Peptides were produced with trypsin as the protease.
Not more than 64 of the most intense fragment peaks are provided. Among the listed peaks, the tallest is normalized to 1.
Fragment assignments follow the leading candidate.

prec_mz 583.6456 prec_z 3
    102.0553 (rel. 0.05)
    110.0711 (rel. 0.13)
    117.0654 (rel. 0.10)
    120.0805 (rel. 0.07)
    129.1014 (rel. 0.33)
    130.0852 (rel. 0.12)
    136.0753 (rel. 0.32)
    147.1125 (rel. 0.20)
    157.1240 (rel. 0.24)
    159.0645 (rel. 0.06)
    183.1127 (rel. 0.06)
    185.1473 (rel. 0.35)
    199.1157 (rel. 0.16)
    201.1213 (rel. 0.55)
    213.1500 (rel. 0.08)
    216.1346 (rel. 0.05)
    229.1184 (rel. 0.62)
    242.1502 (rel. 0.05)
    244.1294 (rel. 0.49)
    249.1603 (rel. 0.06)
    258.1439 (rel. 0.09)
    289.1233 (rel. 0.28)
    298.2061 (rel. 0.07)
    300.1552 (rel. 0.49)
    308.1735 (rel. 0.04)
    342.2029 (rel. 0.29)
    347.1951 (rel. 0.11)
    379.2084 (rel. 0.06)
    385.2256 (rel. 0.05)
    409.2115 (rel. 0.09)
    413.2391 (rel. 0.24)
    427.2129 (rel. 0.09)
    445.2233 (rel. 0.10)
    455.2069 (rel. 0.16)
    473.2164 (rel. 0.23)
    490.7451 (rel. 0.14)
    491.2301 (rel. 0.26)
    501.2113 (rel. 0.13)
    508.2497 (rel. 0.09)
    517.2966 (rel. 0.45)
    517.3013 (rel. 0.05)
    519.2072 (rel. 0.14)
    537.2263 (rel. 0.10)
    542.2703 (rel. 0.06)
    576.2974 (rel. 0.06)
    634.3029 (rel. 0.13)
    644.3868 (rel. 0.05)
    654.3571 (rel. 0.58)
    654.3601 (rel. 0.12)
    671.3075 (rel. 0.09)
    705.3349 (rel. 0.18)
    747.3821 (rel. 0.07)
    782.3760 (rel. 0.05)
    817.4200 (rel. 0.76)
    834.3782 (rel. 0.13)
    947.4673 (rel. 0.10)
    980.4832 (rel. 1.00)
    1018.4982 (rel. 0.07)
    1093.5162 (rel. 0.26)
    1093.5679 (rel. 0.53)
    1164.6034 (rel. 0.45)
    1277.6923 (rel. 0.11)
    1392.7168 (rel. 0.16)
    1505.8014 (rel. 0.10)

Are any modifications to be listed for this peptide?
Modifications to report: none.

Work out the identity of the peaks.
y1: 147.1125
y3: 347.1951
y5: 517.2966
y6: 654.3571
y7: 817.4200
y7^2+: 409.2115
y8: 980.4832
y8^2+: 490.7451
y9: 1093.5679
y10: 1164.6034
y11: 1277.6923
y12: 1392.7168
y13: 1505.8014
b3: 244.1294
y1-18: 129.1014
y1-17: 130.0852
y2-18: 258.1439
a2: 117.0654
a3: 216.1346
int LD-28: 201.1213
int LD: 229.1184
int GLA: 242.1502
int DLA: 300.1552
int HGL: 308.1735
int LDL: 342.2029
int HGLA: 379.2084
int LDLA: 413.2391
E immonium: 102.0553
H immonium: 110.0711
Y immonium: 136.0753

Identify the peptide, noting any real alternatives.
SGVLDLALYYHGLAEK 99%

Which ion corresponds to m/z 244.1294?
The peak at m/z 244.1294 is b3: the first 3 residues (SGV), charge 1+.